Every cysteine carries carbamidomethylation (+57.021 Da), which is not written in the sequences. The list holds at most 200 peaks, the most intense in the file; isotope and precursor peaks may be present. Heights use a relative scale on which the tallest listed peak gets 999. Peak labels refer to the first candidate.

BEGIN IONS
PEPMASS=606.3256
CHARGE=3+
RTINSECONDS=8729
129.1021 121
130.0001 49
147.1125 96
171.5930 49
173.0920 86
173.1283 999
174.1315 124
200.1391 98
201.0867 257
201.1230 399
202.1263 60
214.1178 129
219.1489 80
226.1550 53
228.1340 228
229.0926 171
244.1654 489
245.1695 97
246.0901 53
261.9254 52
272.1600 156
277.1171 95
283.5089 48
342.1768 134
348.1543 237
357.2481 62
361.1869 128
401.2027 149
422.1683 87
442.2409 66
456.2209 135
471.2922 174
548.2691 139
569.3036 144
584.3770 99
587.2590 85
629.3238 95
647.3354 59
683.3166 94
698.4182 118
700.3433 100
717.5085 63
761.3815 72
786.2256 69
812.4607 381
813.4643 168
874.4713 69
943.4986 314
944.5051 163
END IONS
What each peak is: 147.1125 y1 +K | 244.1654 y2 +P | 357.2481 y3 +L | 471.2922 y4 +N | 584.3770 y5 +L | 698.4182 y6 +N | 812.4607 y7 +N | 943.4986 y8 +M | 201.1230 b2 +SL | 272.1600 b3 +A | 401.2027 b4 +E | 548.2691 b5 +F | 647.3354 b6 +V | 761.3815 b7 +N | 874.4713 b8 +I | 129.1021 y1-H2O | 226.1550 y2-H2O | 629.3238 b6-H2O | 173.1283 a2 | 173.0920 int AE-CO | 200.1391 int NI-CO | 201.0867 int AE | 214.1178 int VN | 228.1340 int NI | 229.0926 int NN | 246.0901 int MN | 277.1171 int EF | 342.1768 int NNL | 348.1543 int AEF | 361.1869 int FVN | 456.2209 int NNLN | 174.1315 a2 isotope | 202.1263 b2 isotope | 245.1695 y2 isotope | 813.4643 y7 isotope | 944.5051 y8 isotope
Call: SLAEFVNIMNNLNLPK
Conf.: 99%
Could also be: none
Modified residues: none; Precursor mass error: -0.2 ppm; Neutral mass: 1815.955 Da; Residues whose order the peaks leave open: S1-L2

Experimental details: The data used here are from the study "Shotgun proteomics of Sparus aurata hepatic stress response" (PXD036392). Derived from Sparus aurata. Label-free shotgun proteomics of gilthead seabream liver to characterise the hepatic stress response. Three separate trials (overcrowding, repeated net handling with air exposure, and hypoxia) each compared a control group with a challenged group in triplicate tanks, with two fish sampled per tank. Recorded for this sample: material: liver; trial: net handling; time: 45 days. Cleavage enzyme: trypsin. The experiment used Q Exactive as its mass spectrometer.